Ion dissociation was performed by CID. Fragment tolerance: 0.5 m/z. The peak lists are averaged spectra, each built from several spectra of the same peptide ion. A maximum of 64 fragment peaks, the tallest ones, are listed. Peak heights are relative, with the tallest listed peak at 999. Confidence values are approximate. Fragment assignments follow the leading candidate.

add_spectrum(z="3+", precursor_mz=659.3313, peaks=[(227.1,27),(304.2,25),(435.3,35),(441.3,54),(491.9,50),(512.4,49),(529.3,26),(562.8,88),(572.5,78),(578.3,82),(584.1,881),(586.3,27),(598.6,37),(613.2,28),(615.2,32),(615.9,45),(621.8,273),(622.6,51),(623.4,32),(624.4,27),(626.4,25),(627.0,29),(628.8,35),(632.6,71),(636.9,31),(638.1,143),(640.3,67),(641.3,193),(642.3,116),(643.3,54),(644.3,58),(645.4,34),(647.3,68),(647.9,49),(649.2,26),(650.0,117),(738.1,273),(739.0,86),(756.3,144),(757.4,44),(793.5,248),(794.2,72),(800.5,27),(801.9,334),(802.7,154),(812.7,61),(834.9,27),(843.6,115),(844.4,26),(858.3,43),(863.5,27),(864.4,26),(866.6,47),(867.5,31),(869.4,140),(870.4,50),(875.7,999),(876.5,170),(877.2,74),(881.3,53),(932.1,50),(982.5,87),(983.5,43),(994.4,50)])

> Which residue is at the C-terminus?
Arginine, R.

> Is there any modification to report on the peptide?
Yes - oxidation on M3.

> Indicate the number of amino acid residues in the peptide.
Number of residues: 16.

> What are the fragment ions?
y2 +ER 304.2
y3 +H 441.3
y4 +A 512.4
y5 +E 641.3
y6 +D 756.3
y7 +I 869.4
y8 +I 982.5
y8²⁺ 491.9
y12²⁺ 738.1
y13²⁺ +Q 801.9
y14²⁺ +M[+15.9949] 875.7
y14³⁺ 584.1
y15²⁺ +L 932.1
y15³⁺ 621.8
b2 +LL 227.1
b7 881.3
b8 +I 994.4
y6 13C 757.4
y7 13C 870.4
y8 13C 983.5

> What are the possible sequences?
* LLM[+15.9949]QYDTIIIDEAHER 0.99

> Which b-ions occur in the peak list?
b2, b7 and b8.

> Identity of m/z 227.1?
m/z 227.1 is identified as b2, representing the first 2 residues (LL), charge 1+.

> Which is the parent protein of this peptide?
ATP-dependent RNA helicase HrpA (hrpA, P43329), residues 187 to 202.